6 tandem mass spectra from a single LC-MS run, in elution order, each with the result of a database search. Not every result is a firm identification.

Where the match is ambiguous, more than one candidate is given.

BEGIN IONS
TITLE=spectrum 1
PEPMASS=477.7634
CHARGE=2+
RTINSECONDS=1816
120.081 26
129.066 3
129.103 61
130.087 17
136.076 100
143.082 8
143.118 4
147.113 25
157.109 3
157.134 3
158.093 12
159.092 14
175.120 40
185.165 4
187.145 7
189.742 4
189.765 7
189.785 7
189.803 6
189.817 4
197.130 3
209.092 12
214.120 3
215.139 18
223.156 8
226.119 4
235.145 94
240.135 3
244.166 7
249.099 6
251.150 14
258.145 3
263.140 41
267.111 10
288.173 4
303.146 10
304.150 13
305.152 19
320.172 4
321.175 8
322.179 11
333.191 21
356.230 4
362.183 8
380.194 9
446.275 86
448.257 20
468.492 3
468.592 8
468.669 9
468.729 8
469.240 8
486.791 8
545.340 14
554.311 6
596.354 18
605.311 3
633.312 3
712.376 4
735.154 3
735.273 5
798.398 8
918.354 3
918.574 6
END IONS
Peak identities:
y1-H2O: 129.103
y1-NH3: 130.087
y1: 147.113
imm(W): 159.092
b2-NH3: 226.119
y2: 333.191
y3: 446.275
p-NH3++: 469.240
b5-NH3: 605.311
y5: 712.376
Ranking:
- NKEHLWK, good
Modifications: none
Calculated monoisotopic mass: 953.5083 Da
Error: +4.1 ppm
Order not shown by the fragments: N1-K2, E3-H4

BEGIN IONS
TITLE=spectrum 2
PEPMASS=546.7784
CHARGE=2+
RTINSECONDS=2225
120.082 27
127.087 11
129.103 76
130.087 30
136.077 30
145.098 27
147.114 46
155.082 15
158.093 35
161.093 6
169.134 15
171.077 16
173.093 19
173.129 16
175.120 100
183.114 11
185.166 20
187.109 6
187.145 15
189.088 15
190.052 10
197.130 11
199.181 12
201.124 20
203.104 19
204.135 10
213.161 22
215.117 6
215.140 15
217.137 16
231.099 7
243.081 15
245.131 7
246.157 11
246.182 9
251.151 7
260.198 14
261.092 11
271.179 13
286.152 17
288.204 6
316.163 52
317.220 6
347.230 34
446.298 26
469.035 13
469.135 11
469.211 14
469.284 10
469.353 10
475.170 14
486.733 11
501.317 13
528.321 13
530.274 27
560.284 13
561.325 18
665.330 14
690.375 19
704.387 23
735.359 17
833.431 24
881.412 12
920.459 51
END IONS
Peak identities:
y1-H2O: 129.103
y1-NH3: 130.087
a2: 145.098
y1: 147.114
b2-H2O: 155.082
b2: 173.093
y2: 260.198
y3: 347.230
y4: 446.298
SEE[Methyl]D internal: 475.170
y5: 561.325
y6: 704.387
y7: 833.431
y8: 920.459
Ranking:
- ATSEE[Methyl]DVSIK, tentative
- ATSE[Methyl]EDVSIK, speculative

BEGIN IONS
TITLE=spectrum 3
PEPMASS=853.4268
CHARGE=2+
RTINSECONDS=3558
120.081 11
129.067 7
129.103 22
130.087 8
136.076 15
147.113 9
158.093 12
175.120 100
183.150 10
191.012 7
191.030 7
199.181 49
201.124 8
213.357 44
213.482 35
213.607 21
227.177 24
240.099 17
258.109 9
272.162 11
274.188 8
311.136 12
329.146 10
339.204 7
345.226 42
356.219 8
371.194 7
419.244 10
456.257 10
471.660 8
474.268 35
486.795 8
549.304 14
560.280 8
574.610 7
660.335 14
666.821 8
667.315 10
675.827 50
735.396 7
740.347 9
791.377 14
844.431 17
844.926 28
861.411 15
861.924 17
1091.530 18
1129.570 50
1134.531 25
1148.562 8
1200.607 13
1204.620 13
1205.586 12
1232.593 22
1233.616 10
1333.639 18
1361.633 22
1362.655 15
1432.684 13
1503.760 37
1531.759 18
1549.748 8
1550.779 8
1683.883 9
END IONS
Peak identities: none
Ranking: no confident match

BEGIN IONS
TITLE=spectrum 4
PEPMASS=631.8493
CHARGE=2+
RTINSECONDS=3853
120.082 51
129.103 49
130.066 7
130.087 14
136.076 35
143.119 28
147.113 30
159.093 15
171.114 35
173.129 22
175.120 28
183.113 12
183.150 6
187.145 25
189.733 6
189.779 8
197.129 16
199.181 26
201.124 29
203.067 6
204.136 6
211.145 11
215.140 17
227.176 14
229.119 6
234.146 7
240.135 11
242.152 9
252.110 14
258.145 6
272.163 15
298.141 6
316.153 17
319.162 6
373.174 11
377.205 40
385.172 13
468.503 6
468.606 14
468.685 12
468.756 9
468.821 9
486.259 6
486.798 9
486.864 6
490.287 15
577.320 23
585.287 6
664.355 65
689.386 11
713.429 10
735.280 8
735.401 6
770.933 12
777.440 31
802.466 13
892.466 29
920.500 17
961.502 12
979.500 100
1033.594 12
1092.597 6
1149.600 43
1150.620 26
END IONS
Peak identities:
y1-H2O: 129.103
y1-NH3: 130.087
a2: 143.119
y1: 147.113
b2: 171.114
IS-CO internal: 173.129
IS-H2O internal: 183.113
IS internal: 201.124
SD internal: 203.067
DI internal: 229.119
GIS-H2O internal: 240.135
GIS internal: 258.145
y2-H2O: 272.163
ISD-H2O internal: 298.141
ISD internal: 316.153
GISD internal: 373.174
y3: 377.205
b5: 486.259
y4: 490.287
y5: 577.320
y6: 664.355
y7: 777.440
y8: 892.466
y9: 979.500
y11: 1149.600
Ranking:
- IGISDISSLSE[Methyl]K, good
Modifications: methylation on E11
Calculated monoisotopic mass: 1261.6765 Da
Error: +5.9 ppm
Order not shown by the fragments: S10-E11

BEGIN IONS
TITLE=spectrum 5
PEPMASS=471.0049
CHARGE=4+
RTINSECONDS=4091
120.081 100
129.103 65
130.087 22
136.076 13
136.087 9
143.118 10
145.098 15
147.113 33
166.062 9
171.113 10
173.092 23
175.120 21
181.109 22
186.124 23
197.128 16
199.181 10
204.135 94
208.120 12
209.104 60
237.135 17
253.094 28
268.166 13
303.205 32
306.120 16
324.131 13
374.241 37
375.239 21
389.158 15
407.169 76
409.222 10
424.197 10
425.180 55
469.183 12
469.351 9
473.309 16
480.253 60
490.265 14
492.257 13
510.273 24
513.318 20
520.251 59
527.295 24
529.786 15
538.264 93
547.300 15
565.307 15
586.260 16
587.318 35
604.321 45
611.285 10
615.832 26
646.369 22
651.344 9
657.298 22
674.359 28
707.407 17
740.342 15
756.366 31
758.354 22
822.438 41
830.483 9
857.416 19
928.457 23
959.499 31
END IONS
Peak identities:
imm(F): 120.081
y1-H2O: 129.103
y1-NH3: 130.087
AV-CO internal: 143.118
TA-CO internal: 145.098
y1: 147.113
AV internal: 171.113
TA internal: 173.092
a2: 181.109
y2-H2O: 186.124
y2: 204.135
b2: 209.104
VH internal: 237.135
HD internal: 253.094
y3: 303.205
b3-H2O: 306.120
b3: 324.131
y4: 374.241
b4-H2O: 407.169
TAVH internal: 409.222
b4: 425.180
y5: 473.309
y9++: 480.253
b5-H2O: 520.251
y10++: 529.786
b5: 538.264
y11++: 565.307
y12++: 615.832
b6: 651.344
y7: 707.407
y8: 822.438
y9: 959.499
Ranking:
- HAN[Deamidated]TLITAVHDSFVAVGK, firm
Modifications: deamidation on N3
Calculated monoisotopic mass: 1879.9792 Da
Error: +6.0 ppm
Order not shown by the fragments: H1-A2, S12-F13

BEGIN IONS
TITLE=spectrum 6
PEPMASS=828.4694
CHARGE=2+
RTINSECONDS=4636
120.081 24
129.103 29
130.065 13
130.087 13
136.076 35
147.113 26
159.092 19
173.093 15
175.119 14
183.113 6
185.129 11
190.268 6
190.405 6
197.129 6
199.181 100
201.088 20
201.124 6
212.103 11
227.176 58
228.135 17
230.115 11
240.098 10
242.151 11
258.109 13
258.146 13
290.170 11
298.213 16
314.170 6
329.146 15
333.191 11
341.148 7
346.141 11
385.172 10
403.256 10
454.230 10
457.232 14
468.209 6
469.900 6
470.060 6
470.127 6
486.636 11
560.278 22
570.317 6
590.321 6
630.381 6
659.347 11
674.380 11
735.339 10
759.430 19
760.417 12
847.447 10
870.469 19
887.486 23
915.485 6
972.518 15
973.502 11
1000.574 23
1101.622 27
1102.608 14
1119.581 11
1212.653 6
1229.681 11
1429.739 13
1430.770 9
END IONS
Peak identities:
y1-H2O: 129.103
y1-NH3: 130.087
y1: 147.113
AE-CO internal: 173.093
IA internal: 185.129
a2: 199.181
AE internal: 201.088
QT-H2O internal: 212.103
b2: 227.176
NL internal: 228.135
QT internal: 230.115
EQ-H2O internal: 240.098
LQ internal: 242.151
EQ internal: 258.109
y2: 290.170
b3: 298.213
IAE internal: 314.170
AEQ internal: 329.146
y3: 403.256
y5: 630.381
y6: 759.430
y7-NH3: 870.469
y7: 887.486
y8: 1000.574
y9: 1101.622
y10-NH3: 1212.653
y10: 1229.681
y12: 1429.739
Ranking:
- LIAEQTLQENLIE[Methyl]K, good
Modifications: methylation on E13
Calculated monoisotopic mass: 1654.9142 Da
Error: +6.1 ppm
Order not shown by the fragments: N10-L11

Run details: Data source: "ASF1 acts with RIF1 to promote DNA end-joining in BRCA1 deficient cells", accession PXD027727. Organism of origin: Homo sapiens. Experimental condition: strain: HEK293T; material: cells; genotype: SFB tag knock-in at endogenous RIF1 N-terminus; treatment: bait: SFB-RIF1; extract: chromatin fraction, tandem affinity purification. Digestion was done with trypsin. MS instrument: Q Exactive HF | fragmentation: HCD.